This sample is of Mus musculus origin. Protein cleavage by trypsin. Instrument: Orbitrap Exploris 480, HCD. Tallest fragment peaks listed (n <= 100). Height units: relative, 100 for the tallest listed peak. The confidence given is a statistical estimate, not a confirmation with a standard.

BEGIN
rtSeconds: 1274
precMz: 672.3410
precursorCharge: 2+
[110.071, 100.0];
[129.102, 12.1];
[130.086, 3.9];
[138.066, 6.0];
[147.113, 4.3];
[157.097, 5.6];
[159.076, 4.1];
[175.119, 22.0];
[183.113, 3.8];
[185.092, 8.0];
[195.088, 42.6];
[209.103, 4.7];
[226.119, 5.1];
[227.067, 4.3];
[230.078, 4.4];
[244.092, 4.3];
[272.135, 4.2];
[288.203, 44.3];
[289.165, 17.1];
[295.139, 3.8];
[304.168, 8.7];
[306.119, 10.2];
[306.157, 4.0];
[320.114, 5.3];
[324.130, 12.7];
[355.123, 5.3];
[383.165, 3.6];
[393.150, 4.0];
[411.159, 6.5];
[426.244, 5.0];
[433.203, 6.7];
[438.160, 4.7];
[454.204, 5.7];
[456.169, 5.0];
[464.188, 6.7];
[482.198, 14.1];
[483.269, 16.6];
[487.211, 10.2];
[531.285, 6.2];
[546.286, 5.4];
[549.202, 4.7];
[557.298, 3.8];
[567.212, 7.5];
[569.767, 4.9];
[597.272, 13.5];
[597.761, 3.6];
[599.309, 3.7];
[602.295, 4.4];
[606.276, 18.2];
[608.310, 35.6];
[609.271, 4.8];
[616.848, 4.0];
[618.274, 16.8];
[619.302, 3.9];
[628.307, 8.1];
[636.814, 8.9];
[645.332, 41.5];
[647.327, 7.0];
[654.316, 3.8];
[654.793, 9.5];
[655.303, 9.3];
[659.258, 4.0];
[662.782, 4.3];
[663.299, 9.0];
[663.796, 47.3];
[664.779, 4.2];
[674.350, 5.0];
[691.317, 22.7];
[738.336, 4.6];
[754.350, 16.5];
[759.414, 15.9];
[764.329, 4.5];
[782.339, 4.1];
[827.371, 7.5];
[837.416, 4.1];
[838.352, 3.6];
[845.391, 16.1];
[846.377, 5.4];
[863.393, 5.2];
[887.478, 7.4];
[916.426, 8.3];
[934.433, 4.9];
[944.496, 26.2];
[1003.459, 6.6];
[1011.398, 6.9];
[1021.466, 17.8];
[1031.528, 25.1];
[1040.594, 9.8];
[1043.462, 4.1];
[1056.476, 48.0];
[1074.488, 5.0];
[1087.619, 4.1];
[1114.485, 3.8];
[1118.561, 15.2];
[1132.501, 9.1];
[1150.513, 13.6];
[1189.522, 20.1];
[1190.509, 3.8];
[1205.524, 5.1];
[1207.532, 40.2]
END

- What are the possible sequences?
  AGPSSGQIYGPGPR
Confidence: firm, 99%
Next best: n/a

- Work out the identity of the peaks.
  y12(2+) = 608.310 | y9 = 944.496 | y10 = 1031.528 | y1 = 175.119 | y5 = 483.269 | y7 = 759.414 | y11 = 1118.561 | y13(2+) = 636.814 | y13-NH3(2+) = 628.307 | y8 = 887.478 | b3 = 226.119 | y4 = 426.244 | b4-H2O = 295.139 | y12-H2O(2+) = 599.309